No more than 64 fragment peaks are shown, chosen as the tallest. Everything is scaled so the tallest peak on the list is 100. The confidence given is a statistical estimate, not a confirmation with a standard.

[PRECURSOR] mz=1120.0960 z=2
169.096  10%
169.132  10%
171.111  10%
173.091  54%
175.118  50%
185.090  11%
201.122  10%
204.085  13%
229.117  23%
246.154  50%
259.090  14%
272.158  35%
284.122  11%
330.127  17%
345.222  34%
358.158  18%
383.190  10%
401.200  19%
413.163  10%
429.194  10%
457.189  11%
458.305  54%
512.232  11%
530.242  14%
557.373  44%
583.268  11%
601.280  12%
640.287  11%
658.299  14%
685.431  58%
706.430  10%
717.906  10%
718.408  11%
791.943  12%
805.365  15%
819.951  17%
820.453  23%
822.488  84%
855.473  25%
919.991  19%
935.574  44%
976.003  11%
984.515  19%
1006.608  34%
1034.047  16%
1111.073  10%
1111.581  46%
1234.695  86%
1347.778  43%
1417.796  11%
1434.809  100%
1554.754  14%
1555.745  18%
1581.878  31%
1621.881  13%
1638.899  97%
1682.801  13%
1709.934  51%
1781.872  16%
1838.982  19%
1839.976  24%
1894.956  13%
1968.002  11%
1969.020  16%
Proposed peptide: TAVEEAGFSLNNALHQVLVAR - 0.99
PTMs: none
Calculated mass: 2238.1757 Da
Mass error: +0.8 ppm
Backbone bonds with an ion: 18 of 20
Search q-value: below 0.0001
Order taken from the database: T1-A2
Labelled peaks: 171.111 is int AV, 173.091 is b2+, 175.118 is y1+, 201.122 is int SL, 229.117 is int VE, 246.154 is y2+, 259.090 is int EE, 272.158 is b3+, 330.127 is int EEA, 345.222 is y3+, 358.158 is int VEE, 383.190 is b4-H2O+, 401.200 is b4+, 429.194 is int AVEE, 458.305 is y4+, 512.232 is b5-H2O+, 530.242 is b5+, 557.373 is y5+, 583.268 is b6-H2O+, 601.280 is b6+, 640.287 is b7-H2O+, 658.299 is b7+, 685.431 is y6+, 717.906 is y13++, 718.408 is y13++ 13C, 805.365 is b8+, 819.951 is y15++, 820.453 is y15++ 13C, 822.488 is y7+, 855.473 is y16++, 919.991 is y17++, 935.574 is y8+, 976.003 is y18-NH3++, 984.515 is y18++, 1006.608 is y9+, 1034.047 is y19++, 1111.073 is p-H2O++, 1111.581 is p-NH3++, 1234.695 is y11+, 1347.778 is y12+, 1434.809 is y13+, 1554.754 is b15+, 1555.745 is b15+ 13C, 1581.878 is y14+, 1621.881 is y15-NH3+, 1638.899 is y15+, 1682.801 is b16+, 1709.934 is y16+, 1781.872 is b17+, 1838.982 is y17+, 1839.976 is y17+ 13C, 1894.956 is b18+, 1968.002 is y18+, 1969.020 is y18+ 13C

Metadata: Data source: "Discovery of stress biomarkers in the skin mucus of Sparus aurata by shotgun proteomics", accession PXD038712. Origin (species): Sparus aurata. Sample conditions: material: skin mucus; treatment: hypoxia. Protease used: trypsin. Instrument for these spectra: Q Exactive.